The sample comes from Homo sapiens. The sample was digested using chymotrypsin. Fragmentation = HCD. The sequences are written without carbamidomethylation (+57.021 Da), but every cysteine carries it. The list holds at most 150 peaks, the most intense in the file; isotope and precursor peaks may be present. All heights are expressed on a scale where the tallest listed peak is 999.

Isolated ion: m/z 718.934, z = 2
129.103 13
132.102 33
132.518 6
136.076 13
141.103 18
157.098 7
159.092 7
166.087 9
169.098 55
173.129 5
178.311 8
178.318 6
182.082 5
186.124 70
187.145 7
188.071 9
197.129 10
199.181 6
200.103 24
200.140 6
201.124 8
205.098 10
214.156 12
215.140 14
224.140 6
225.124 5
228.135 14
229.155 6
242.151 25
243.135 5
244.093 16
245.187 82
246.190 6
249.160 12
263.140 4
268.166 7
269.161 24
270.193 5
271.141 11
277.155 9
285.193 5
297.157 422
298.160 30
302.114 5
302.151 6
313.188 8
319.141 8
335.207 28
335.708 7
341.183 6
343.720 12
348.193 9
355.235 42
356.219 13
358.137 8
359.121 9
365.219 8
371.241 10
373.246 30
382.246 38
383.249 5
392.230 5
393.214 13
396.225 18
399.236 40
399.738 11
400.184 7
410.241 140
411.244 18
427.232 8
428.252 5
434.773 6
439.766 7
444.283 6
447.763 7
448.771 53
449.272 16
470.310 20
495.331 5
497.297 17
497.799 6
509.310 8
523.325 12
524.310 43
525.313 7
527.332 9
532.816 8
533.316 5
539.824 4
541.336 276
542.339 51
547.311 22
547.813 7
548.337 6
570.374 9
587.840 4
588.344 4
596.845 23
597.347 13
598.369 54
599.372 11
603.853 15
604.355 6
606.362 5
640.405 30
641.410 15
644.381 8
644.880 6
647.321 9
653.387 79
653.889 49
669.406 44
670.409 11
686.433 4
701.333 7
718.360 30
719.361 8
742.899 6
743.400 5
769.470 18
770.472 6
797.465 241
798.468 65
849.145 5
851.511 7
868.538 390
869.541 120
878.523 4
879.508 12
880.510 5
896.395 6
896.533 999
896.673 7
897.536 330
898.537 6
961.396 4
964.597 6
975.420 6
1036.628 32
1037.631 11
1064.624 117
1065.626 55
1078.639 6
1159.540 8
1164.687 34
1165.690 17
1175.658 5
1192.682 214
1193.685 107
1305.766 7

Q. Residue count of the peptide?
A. Number of residues: 14.

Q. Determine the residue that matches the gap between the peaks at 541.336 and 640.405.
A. It works out to 99.069, which fits valine (V) (residue mass 99.068).

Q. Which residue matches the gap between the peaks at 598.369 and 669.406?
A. The spacing comes out at 71.037. That corresponds to alanine (A), residue mass 71.037.

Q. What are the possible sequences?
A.
* RLTVGAAQVPAQLL 99%

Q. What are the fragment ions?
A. 896.533 b9 | 297.157 internal PAQ | 868.538 a9 | 897.536 b9 isotope | 541.336 y5 | 797.465 b8 | 1192.682 b12 | 410.241 internal PAQL | 869.541 a9 isotope | 1064.624 b11 | 1193.685 b12 isotope | 245.187 y2 | 653.387 b13 2+ | 798.468 b8 isotope | 1065.626 b11 isotope | 169.098 internal PA | 598.369 b6 | 448.771 b9 2+ | 542.339 y5 isotope | 653.889 b13 2+ isotope | 669.406 b7 | 524.310 y5-NH3 | 355.235 y3-H2O | 399.236 b8 2+ | 1164.687 a12 | 132.102 y1 | 1036.628 a11 | 298.160 internal PAQ isotope | 640.405 y6 | 373.246 y3 | 335.207 b7 2+ | 242.151 internal QL | 200.103 internal AQ | 596.845 b12 2+ | 470.310 b4 | 141.103 internal PA-CO | 396.225 internal AQVP | 411.244 internal PAQL isotope | 769.470 a8 | 1165.690 a12 isotope | 497.297 b10 2+ | 449.272 b9 2+ isotope | 641.410 a7 | 215.140 internal LT | 228.135 internal QV | 597.347 b12 2+ isotope | 129.103 internal VG-CO | 356.219 y3-NH3 | 214.156 internal QL-CO | 879.508 b9-NH3 | 1037.631 a11 isotope | 399.738 b8 2+ isotope | 271.141 internal AAQ | 670.409 b7 isotope | 599.372 b6 isotope | 371.241 b3 | 197.129 internal VP | 570.374 a6 | 527.332 b5 | 644.381 b13-H2O 2+ | 532.816 b11 2+ | 201.124 internal TV | 313.188 internal AQL | 268.166 internal VPA | 187.145 internal LT-CO | 525.313 y5-NH3 isotope | 1305.766 b13 | 335.708 b7 2+ isotope | 157.098 internal VG | 439.766 b9-H2O 2+ | 644.880 b13-H2O 2+ isotope | 444.283 y4 | 200.140 internal QV-CO | 898.537 b9 2nd isotope | 246.190 y2 isotope | 497.799 b10 2+ isotope | 770.472 a8 isotope | 533.316 b11 2+ isotope | 173.129 internal TV-CO | 270.193 b2 | 880.510 b9-NH3 isotope | 1175.658 b12-NH3 | 878.523 b9-H2O | 588.344 b12-H2O 2+ isotope | 587.840 b12-H2O 2+

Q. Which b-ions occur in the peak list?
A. b2, b3, b4, b5, b6, b7, b8, b9, b10, b11, b12 and b13.

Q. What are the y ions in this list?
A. y1, y2, y3, y4, y5 and y6.

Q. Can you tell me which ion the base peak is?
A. For m/z 896.533, the assignment is b9: the first 9 residues (RLTVGAAQV), charge 1+.

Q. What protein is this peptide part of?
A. Monocyte differentiation antigen CD14 (CD14, P08571), residues 93 to 106.